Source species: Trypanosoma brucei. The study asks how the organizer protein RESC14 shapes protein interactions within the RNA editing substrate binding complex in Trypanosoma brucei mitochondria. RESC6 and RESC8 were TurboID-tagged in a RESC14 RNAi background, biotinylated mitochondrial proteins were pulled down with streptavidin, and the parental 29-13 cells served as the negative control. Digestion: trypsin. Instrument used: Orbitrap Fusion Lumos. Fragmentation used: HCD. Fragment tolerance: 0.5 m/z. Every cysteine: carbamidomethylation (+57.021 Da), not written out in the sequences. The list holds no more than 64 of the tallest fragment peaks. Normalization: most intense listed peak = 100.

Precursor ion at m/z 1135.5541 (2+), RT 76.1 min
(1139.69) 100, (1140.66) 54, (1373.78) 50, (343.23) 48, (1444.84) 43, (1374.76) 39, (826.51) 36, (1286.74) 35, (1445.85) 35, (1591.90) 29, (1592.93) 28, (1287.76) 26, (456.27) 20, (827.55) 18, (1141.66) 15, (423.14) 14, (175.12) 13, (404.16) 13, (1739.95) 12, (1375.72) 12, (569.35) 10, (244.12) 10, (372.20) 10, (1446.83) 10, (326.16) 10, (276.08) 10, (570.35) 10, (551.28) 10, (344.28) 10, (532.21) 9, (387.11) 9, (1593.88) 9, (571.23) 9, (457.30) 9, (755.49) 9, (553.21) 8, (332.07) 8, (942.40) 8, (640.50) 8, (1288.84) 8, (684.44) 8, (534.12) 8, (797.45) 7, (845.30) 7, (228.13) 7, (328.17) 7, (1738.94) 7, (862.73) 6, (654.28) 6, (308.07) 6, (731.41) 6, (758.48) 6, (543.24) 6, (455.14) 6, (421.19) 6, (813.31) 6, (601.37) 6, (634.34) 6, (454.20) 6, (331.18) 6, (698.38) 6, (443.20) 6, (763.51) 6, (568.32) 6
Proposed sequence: GAQDCFFASFPTDASVLLPAR
P(correct): 0.99
Modifications: only the fixed ones; Molecular formula: C102H152N26O31S; Calculated mass: 2269.0838 Da; Share of listed intensity explained: 65%; Bond coverage: 13 of 20; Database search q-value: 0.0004; Species: Trypanosoma brucei; Observed mass: 2269.094 Da
Annotation: y1 175.12, y2-H2O 228.13, y3-NH3 326.16, y3 343.23, b4 372.20, y4 456.27, b5 532.21, y5 569.35, y7 755.49, y8 826.51, y8 13C 827.55, y11 1139.69, y11 13C 1140.66, y12 1286.74, y12 13C 1287.76, y13 1373.78, y13 13C 1374.76, y14 1444.84, y14 13C 1445.85, y15 1591.90, y15 13C 1592.93, y16 1738.94